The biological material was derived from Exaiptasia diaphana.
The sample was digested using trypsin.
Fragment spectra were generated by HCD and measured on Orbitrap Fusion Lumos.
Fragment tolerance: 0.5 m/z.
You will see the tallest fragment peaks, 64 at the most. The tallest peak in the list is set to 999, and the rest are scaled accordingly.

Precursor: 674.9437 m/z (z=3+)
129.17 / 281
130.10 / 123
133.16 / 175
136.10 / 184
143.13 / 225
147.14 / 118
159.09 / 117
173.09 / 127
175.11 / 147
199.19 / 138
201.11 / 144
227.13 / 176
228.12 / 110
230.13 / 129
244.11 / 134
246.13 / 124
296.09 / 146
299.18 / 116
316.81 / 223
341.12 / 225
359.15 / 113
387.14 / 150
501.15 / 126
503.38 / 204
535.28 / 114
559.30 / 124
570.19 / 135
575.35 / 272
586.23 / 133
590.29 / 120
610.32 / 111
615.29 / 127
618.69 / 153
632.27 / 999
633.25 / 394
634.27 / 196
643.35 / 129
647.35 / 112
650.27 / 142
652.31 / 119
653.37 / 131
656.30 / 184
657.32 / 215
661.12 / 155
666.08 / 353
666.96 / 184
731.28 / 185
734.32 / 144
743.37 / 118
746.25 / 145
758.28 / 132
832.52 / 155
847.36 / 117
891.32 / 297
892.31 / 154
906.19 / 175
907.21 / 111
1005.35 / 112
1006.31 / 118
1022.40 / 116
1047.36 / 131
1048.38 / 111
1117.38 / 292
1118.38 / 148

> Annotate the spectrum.
y1 175.11 | y4 535.28 | y5 632.27 | y5²⁺ 316.81 | y6 731.28 | y7 891.32 | y9 1117.38 | y9²⁺ 559.30 | b1 159.09 | b2 246.13 | b5 586.23 | b6 746.25 | b7 906.19 | y5 iso1 633.25 | y7 iso1 892.31 | b7 iso1 907.21 | y9 iso1 1118.38

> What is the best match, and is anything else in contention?
* [Carbamidomethyl]-TSPDQC[Carbamidomethyl]C[Carbamidomethyl]PEC[Carbamidomethyl]VPTC[Carbamidomethyl]VR 85%

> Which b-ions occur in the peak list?
b1, b2, b5, b6 and b7.

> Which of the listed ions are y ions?
y1, y4, y5, y6, y7 and y9.

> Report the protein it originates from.
CTCK domain-containing protein (A0A913YBE3), residues 360 to 375.